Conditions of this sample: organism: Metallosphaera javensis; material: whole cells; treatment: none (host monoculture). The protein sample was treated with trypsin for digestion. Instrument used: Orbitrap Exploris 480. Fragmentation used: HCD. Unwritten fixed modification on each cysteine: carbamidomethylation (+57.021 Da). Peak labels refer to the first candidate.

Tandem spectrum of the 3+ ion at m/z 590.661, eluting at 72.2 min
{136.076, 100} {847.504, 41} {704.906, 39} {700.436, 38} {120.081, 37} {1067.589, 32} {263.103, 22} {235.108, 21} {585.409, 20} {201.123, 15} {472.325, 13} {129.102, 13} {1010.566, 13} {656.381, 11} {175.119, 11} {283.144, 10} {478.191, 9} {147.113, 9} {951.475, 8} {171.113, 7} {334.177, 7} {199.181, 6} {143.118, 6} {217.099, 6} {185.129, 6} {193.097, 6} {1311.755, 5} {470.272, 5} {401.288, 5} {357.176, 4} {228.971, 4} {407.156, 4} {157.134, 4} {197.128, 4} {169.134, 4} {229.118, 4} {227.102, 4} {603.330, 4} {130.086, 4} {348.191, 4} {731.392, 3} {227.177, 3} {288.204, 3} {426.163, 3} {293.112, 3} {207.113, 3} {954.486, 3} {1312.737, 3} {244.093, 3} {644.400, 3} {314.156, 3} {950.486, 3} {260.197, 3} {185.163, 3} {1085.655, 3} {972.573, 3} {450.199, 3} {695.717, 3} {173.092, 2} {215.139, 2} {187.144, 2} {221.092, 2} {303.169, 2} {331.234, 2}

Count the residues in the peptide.
Length: 16 residues.

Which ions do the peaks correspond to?
147.113: y1 +K
260.197: y2 +L
331.234: y3 +A
644.400: y6 +ALE
972.573: y9 +AEK
1085.655: y10 +L
1311.755: y12 +PE
656.381: y12(2+)
704.906: y13(2+) +P
470.272: y13(3+)
263.103: b2 +FD
129.102: y1-H2O
130.086: y1-NH3
235.108: a2
334.177: a3
120.081: imm(F)

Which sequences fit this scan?
FDVPPELAEKALEALK, 99%